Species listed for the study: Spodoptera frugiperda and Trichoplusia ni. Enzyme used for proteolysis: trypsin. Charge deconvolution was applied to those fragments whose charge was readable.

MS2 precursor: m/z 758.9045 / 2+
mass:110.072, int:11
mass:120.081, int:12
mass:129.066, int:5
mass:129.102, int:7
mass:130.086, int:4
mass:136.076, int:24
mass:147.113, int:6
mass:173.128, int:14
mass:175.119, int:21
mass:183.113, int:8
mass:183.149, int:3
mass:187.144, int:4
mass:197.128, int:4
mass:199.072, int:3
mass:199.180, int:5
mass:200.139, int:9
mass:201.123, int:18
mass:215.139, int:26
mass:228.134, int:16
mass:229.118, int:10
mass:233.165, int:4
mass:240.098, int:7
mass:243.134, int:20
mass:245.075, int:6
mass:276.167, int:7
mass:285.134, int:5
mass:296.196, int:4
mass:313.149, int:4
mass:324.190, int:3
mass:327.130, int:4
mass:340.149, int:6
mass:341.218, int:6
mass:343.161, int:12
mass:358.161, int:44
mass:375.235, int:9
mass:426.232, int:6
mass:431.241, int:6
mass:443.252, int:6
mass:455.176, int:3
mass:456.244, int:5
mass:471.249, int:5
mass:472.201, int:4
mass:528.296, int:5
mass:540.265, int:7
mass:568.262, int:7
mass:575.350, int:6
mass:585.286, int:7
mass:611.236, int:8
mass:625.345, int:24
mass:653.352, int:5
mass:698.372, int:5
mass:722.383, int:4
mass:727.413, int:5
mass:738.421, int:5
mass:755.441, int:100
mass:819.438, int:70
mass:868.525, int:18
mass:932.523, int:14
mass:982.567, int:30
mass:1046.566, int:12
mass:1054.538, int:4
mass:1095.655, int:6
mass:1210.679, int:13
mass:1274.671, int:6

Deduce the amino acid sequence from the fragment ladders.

Precursor m/z 758.9045 at 2+ works out to 1515.794 Da neutral mass.

y ladder from the C-terminus, baseline water + proton = 19.018:
y1 175.119: +156.101 = R
y2 276.167: +101.048 = T
y3 375.235: +99.068 = V
y5 575.350: +200.115 = a gap (could be L/I + S, or T + V, in either order)
y6 722.383: +147.033 = M(+15.99)
y7 819.438: +97.055 = P
y8 932.523: +113.085 = L/I
y9 1046.566: +114.043 = N
y11 1274.671: +228.105 = a gap (could be D + L/I, or E + V, or M + P, or N + N, in either order)
Remainder from the last y ion to MH+: 242.13 = a gap (could be E + L/I, or K + N, in either order)

Stepping through the b ions from the N-terminus, beginning from a proton (1.007):
b2 243.134: +242.127 = a gap (could be E + L/I, or K + N, in either order)
b3 358.161: +115.027 = D
b4 471.249: +113.088 = L/I
b5 585.286: +114.037 = N
b6 698.372: +113.086 = L/I

From these steps alone: [242.127 Da]DLNLPM(ox)[200.115 Da]VTR. L stands for leucine or isoleucine, which have the same mass.

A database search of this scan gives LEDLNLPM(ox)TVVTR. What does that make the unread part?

242.127: LE, 242.127 by calculation
200.115: TV, 200.116 by calculation
Whole peptide: calculated 1515.797 Da, measured 1515.794.

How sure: 99%
Fragment annotation:
y1 175.119
a2 215.139
b2 243.134
y2 276.167
b3-H2O 340.149
internal-LNL 341.218
internal-DLN 343.161
b3 358.161
y3 375.235
a4 443.252
internal-DLNL 456.244
b4 471.249
internal-EDLN 472.201
b5-NH3 568.262
y5 575.350
b5 585.286
b6 698.372
y6 722.383
y7-CH4SO 755.441
y7 819.438
y8-CH4SO 868.525
y8 932.523
y9-CH4SO 982.567
y9 1046.566
y10-CH4SO 1095.655
y11-CH4SO 1210.679
y11 1274.671